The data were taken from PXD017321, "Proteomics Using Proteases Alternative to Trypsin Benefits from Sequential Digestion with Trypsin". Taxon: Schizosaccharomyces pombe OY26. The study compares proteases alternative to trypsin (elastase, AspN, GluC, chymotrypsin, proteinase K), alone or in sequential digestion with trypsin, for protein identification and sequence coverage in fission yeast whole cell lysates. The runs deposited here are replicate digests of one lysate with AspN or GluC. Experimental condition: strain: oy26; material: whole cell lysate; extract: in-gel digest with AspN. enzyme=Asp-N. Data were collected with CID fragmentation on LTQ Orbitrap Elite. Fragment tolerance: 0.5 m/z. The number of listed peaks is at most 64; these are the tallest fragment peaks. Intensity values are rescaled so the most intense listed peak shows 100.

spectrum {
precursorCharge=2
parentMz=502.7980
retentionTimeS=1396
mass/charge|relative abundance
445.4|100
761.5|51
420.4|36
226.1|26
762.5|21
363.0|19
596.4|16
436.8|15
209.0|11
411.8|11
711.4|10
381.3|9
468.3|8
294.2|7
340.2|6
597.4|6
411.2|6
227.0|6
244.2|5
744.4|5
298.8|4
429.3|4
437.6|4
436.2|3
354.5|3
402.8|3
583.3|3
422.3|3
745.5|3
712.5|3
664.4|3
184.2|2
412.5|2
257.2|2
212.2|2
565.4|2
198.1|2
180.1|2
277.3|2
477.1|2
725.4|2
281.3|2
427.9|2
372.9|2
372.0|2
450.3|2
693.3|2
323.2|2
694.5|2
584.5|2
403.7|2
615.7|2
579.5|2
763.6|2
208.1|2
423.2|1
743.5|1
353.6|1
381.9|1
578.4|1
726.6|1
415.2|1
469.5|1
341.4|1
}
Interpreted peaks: 294.2 -> y2+, 422.3 -> y3+, 664.4 -> y5+, 761.5 -> y6+, 381.3 -> y6++, 445.4 -> y7++, 244.2 -> b2+, 583.3 -> b5+, 711.4 -> b6+, 420.4 -> b7++, 277.3 -> y2-NH3+, 744.4 -> y6-NH3+, 226.1 -> b2-H2O+, 565.4 -> b5-H2O+, 712.5 -> b6+ M+1, 745.5 -> y6-NH3+ M+1, 762.5 -> y6+ M+1
Sequence: DKPNKKKF, probability 99%
Molecular formula: C46H77N13O12
Precursor error: -0.0 ppm
Bonds covered: 6 of 7
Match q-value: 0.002
Order not fixed by the main ion series: N4-K5